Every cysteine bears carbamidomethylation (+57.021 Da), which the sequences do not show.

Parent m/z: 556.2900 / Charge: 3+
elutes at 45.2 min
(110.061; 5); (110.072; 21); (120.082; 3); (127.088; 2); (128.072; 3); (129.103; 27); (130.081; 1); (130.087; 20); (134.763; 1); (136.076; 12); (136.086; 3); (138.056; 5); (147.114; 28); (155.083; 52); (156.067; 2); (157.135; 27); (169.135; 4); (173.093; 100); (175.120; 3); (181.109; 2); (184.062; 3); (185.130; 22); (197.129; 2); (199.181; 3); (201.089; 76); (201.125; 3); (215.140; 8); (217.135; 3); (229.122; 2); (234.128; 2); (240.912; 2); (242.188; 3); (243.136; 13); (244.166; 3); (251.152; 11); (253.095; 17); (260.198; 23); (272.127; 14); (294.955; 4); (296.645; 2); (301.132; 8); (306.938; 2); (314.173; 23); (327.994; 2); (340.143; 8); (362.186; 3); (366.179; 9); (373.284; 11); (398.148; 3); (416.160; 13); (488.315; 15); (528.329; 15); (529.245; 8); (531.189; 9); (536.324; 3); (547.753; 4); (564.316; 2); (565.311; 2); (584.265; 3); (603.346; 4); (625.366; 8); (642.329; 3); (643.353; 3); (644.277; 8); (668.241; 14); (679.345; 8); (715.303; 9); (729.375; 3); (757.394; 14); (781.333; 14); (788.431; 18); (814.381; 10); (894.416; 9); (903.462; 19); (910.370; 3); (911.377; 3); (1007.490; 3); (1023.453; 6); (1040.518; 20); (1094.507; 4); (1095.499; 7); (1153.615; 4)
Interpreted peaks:
110.072 imm(H)
129.103 y1-18
130.087 y1-17
136.076 imm(Y)
147.114 y1
157.135 internal-AL-28
173.093 a2
185.130 internal-AL
201.089 b2
201.125 internal-DI-28
215.140 internal-LE-28
229.122 internal-DI
242.188 y2-18
243.136 internal-LE
251.152 internal-LH
253.095 internal-HD
260.198 y2
272.127 b3
301.132 internal-YH
314.173 internal-EAL
366.179 internal-LHD
373.284 y3
416.160 internal-HDY
488.315 y4
529.245 internal-LHDY
531.189 internal-DYHD
625.366 y5
788.431 y6
903.462 y7
1040.518 y8
1153.615 y9
Proposed sequence: AEALELHDYHDIIK [almost certain, 99%]
Modified residues: none
Chemical formula: C75H115N19O24
Monoisotopic mass: 1665.8362 Da
Backbone bonds with an ion: 11 of 13
Measured neutral mass: 1665.848 Da
Order not shown by the fragments: A1-E2, L4-E5

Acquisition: The biological material was derived from Homo sapiens. Which fragmentation method? HCD.